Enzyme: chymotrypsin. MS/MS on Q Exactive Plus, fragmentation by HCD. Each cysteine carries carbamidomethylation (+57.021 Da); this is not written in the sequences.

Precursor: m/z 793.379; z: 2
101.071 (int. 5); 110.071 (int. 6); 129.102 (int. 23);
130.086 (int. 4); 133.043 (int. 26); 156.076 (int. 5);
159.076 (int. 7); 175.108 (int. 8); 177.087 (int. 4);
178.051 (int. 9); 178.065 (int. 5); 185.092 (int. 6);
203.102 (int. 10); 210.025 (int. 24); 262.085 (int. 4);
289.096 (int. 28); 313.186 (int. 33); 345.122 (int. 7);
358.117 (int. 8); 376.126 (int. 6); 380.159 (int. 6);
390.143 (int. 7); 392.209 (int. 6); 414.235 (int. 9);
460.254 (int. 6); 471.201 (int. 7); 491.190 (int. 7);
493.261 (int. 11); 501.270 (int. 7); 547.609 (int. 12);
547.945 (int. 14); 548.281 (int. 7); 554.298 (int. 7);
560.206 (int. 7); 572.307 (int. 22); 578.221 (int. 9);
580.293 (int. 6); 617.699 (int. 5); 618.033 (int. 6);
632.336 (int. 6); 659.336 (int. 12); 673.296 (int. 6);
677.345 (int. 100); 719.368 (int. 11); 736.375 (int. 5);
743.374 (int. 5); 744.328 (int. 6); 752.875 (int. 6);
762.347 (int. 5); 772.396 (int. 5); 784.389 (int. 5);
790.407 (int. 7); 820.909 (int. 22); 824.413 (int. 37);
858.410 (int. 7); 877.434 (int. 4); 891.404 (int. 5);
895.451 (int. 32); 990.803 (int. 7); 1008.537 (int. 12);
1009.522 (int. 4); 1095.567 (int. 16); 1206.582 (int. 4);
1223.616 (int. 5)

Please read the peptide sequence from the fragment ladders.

Precursor: m/z 793.379; charge: 2+; neutral mass: 1584.743 Da.

We read the y series from the C-terminus, starting from water plus a proton (19.018):
y2 177.087: +158.069 = a gap (could be A + S, or G + T, in either order)
y? 493.261: +316.174 = a gap of unknown composition
y? 580.293: +87.032 = S
y? 677.345: +97.052 = P
y? 824.413: +147.068 = F
y? 895.451: +71.038 = A
y? 1008.537: +113.086 = L/I
y? 1095.567: +87.030 = S
y? 1223.616: +128.049 = Q
Remaining mass between the last y ion and MH+: 362.13 = a gap of unknown composition

The b series is read from the N-terminus and starts from a proton (1.007):
b2 203.102: +202.095 = a gap (could be A + M, or T + T, in either order)
b4 491.190: +288.088 = a gap (could be C(+57.02) + Q, in either order)
b5 578.221: +87.031 = S
b7 762.347: +184.126 = a gap (could be A + L/I, in either order)

The complement of y 1223.616 lies 160.04 from b 203.102: C(+57.02)

Putting the steps together: [202.095 Da]CQSLAFPS[316.174 Da][158.069 Da]. This is not a full sequence. L is written for L/I.

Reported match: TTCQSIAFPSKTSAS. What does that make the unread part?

202.095 = TT (calculated 202.095)
316.174 = KTS (calculated 316.175)
158.069 = AS (calculated 158.069)
Peptide mass: 1584.745 Da (calculated).

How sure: 0.99
Fragment ions: 101.07 imm. Q | 133.04 imm. C(cam) | 159.08 y(2)-18 | 175.11 a(2) | 177.09 y(2) | 185.09 b(2)-18 | 203.10 b(2) | 262.09 int. TC | 289.10 int. CQ | 313.19 int. PSK | 345.12 b(3)-18 | 358.12 int. CQS-18 | 376.13 int. CQS | 390.14 int. TCQ | 414.24 int. PSKT | 460.25 int. FPSK | 491.19 b(4) | 493.26 y(5) | 501.27 int. PSKTS | 548.28 y(11)(2+) | 572.31 int. PSKTSA | 578.22 b(5) | 580.29 y(6) | 659.34 y(7)-18 | 673.30 b(6)-18 | 677.35 y(7) | 744.33 b(7)-18 | 762.35 b(7) | 824.41 y(8) | 877.43 y(9)-18 | 891.40 b(8)-18 | 895.45 y(9) | 1008.54 y(10) | 1095.57 y(11) | 1223.62 y(12)